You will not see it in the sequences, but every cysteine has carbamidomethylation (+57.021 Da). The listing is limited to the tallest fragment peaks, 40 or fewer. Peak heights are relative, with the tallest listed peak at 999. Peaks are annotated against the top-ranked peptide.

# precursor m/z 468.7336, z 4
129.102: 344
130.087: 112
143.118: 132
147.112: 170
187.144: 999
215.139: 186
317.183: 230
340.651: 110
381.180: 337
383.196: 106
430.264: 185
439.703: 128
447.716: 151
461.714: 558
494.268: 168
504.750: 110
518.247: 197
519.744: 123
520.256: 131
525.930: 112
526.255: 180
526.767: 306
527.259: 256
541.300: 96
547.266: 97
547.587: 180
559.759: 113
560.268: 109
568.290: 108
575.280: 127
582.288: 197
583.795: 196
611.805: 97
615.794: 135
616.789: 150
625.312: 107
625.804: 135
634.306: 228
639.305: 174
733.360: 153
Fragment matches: 129.102 y_1-18; 130.087 y_1-17; 147.112 y_1; 187.144 a_2; 215.139 b_2; 317.183 y_3-64; 381.180 y_3; 383.196 b_4-17; 430.264 y_4-64; 494.268 y_4
Interpretation: TLQGLEIELQSQLSM(ox)K, carrying a calcium ion in place of two protons (+37.947 Da) at an undetermined site (very low, 20%); TIQGLEIELQSQLSM(ox)K and a calcium ion in place of two protons (+37.947 Da), position not fixed by the fragments (very low, 20%)
I/L variants: identical fragment masses.
Observed mass: 1870.905 Da

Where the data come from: The biological material was derived from Homo sapiens. Sample conditions: material: integrin adhesion complexes from keratinocytes; time: 72 h culture; extract: DTBP-crosslinked integrin adhesion complex isolation, in-gel trypsin digestion. The protease here was trypsin. Acquired on Q Exactive HF.